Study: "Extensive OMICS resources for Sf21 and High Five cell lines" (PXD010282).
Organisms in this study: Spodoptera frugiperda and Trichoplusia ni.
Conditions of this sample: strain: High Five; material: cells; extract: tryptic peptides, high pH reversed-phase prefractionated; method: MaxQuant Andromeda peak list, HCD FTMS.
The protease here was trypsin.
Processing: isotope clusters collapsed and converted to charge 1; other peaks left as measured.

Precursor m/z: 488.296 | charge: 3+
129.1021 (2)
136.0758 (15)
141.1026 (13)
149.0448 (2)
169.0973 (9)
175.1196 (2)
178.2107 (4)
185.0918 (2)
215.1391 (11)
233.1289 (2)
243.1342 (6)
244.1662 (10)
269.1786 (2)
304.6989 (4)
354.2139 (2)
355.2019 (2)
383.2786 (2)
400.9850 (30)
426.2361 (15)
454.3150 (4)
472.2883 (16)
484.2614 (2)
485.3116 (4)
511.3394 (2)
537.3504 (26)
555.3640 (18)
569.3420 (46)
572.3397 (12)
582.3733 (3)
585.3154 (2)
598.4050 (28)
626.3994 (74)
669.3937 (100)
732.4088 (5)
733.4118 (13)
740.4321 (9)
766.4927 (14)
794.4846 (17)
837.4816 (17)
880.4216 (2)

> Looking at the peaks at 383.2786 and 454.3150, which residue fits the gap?
The step is 71.0364; alanine (A) has residue mass 71.0371 and matches it.

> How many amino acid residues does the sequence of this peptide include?
Length: 14 residues.

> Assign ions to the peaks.
244.1662 (y2), 485.3116 (y4), 572.3397 (y5), 669.3937 (y6), 740.4321 (y7), 837.4816 (y8), 383.2786 (b3), 454.3150 (b4), 555.3640 (b5), 626.3994 (b6), 794.4846 (b8), 129.1021 (y1-H2O), 354.2139 (y3-H2O), 355.2019 (y3-NH3), 537.3504 (b5-H2O), 269.1786 (b5-H2O++), 304.6989 (b6-H2O++), 598.4050 (a6), 766.4927 (a8), 141.1026 (internal AP-CO), 169.0973 (internal AP), 185.0918 (internal PS), 426.2361 (internal PSLQ)

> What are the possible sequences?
{"RLLATAPAPSLQPK": "99%"}

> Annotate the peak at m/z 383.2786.
m/z 383.2786 = b3; the first 3 residues (RLL), charge 1+.

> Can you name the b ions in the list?
b3, b4, b5, b6 and b8.

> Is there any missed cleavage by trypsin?
1; cleavage was missed after R1.